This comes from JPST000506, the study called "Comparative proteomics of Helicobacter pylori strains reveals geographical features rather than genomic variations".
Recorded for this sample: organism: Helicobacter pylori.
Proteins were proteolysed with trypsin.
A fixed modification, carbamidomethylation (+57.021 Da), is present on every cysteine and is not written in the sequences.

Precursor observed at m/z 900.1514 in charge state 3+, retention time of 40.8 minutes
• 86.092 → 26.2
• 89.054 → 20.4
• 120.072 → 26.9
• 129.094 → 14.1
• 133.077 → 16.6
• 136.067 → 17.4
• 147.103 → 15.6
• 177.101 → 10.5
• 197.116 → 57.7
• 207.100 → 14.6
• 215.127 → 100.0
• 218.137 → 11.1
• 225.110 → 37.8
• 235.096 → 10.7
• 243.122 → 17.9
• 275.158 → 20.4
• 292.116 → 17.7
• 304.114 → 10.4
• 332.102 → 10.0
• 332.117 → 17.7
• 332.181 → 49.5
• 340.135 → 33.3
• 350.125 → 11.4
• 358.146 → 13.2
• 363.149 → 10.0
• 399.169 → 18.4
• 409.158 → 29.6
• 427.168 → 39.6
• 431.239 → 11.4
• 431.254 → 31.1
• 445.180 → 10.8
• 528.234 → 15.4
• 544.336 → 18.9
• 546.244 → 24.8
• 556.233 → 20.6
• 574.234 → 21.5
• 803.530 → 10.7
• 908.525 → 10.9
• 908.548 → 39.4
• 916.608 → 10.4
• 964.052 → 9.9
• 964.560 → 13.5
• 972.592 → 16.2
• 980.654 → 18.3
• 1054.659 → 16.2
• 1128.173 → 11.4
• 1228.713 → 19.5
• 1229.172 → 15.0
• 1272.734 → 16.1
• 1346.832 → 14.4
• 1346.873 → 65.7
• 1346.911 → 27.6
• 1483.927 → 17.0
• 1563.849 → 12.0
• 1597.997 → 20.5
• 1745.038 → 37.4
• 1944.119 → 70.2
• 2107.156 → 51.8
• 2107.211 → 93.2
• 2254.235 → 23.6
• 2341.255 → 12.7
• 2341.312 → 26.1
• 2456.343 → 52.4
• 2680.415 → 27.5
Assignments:
mz,ion
431.254,y5
544.336,y6
980.654,y10
1346.873,y13
1483.927,y14
1597.997,y15
1745.038,y16
908.548,y17²⁺
1944.119,y18
972.592,y18²⁺
2107.211,y19
2341.312,y21
2456.343,y22
964.052,y18-NH3²⁺
964.560,y18-NH3²⁺ M+1
Best hit: EIDSFYQAFNHPLRPLLLIVGGAK [very high, 99%]
Monoisotopic mass: 2697.4643 Da
Precursor mass error: -11.8 ppm
Explained intensity: 33%
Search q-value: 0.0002
From protein: Phosphoglycerate kinase (pgk, P56154)
Species: Helicobacter pylori
Neutral mass: 2697.432 Da